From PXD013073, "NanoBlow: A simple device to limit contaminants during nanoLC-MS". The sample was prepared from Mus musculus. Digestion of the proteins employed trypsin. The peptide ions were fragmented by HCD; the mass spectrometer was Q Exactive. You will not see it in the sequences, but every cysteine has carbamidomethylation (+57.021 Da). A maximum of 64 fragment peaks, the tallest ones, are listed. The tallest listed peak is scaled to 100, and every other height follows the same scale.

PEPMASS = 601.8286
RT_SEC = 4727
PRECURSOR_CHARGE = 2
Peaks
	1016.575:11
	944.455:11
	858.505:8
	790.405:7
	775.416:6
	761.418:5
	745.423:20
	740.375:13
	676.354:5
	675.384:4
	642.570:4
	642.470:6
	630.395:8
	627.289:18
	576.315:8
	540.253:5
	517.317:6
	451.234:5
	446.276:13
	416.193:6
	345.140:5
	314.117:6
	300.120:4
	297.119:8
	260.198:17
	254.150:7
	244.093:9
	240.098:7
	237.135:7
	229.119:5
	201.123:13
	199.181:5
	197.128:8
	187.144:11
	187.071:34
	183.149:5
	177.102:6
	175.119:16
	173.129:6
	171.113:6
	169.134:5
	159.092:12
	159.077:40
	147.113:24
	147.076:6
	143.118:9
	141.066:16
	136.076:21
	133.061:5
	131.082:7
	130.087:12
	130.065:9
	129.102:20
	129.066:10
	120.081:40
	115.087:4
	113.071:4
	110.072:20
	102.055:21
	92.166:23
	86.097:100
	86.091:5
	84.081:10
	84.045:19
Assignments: imm. E-18 (84.045), imm. K-17 (84.081), imm. L/I (86.097), imm. E (102.055), y1-18 (129.102), y1-17 (130.087), y1 (147.113), a2 (159.077), imm. W (159.092), b2 (187.071), b3 (244.093), y2 (260.198), b4 (345.140), y3 (446.276), y4 (517.317), y5 (630.395), y6 (745.423), y7 (858.505), y9 (1016.575)
First choice: GEGTLDLAWLK (very strong)
PTMs: none | Formula: C55H87N13O17 | Theoretical neutral mass: 1201.6343 Da | Precursor error: +6.9 ppm | Matched intensity: 49% | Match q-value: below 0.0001 | From protein: Plexin-A4 (Plxna4, Q80UG2) | Residues: 376-386 | Order not fixed by the main ion series: G1-E2